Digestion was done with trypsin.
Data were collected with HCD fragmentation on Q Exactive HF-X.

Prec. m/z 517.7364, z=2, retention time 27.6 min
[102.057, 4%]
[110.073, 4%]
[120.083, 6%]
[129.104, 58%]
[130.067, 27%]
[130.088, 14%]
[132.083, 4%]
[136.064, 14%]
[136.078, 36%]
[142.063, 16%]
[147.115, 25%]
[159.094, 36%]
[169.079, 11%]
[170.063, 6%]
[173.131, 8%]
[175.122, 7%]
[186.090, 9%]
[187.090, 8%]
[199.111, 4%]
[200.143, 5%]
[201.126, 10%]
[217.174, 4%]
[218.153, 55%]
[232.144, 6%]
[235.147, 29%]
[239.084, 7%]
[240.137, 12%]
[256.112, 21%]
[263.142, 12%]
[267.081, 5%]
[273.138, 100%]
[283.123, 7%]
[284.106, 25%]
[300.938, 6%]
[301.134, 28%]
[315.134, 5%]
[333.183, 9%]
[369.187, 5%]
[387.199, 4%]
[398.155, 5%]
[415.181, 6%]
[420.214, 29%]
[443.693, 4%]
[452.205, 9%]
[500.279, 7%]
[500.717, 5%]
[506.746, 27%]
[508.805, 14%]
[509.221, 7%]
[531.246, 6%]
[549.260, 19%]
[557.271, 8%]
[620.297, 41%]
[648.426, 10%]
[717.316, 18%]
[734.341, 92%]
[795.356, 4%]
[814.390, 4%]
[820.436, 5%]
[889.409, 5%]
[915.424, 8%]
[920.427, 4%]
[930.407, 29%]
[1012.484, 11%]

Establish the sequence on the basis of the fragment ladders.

The precursor ion at m/z 517.7364 carries charge 2+, so its neutral mass is 1033.458 Da.

y series, read from the C-terminus, starting from water plus a proton (19.018):
y1 147.115: +128.097 = K
y2 218.153: +71.038 = A
y3 333.183: +115.030 = D
y4 420.214: +87.031 = S
y5 549.260: +129.046 = E
y6 620.297: +71.037 = A
y7 734.341: +114.044 = N
y8 920.427: +186.086 = W
Last y ion to MH+: 114.04 = N

b-ion ladder, read starting at the N-terminus, from a single proton (1.007):
b2 301.134: +300.127 = perhaps H + Y, or N + W (order unknown)
b3 415.181: +114.047 = N

The peptide assignment is NWNAESDAK, for which the calculated mass is 1033.446 Da.

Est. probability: 99%
Interpreted peaks: imm E at 102.057 | y1-H2O at 129.104 | y1-NH3 at 130.088 | y1 at 147.115 | imm W at 159.094 | int NA at 186.090 | y2-H2O at 200.143 | y2-NH3 at 201.126 | y2 at 218.153 | a2 at 273.138 | b2-H2O at 283.123 | b2-NH3 at 284.106 | b2 at 301.134 | int NAE at 315.134 | y3 at 333.183 | b3-NH3 at 398.155 | b3 at 415.181 | y4 at 420.214 | y8-NH3²⁺ at 452.205 | precursor-NH3²⁺ at 509.221 | y5-H2O at 531.246 | y5 at 549.260 | y6 at 620.297 | y7-NH3 at 717.316 | y7 at 734.341 | y8 at 920.427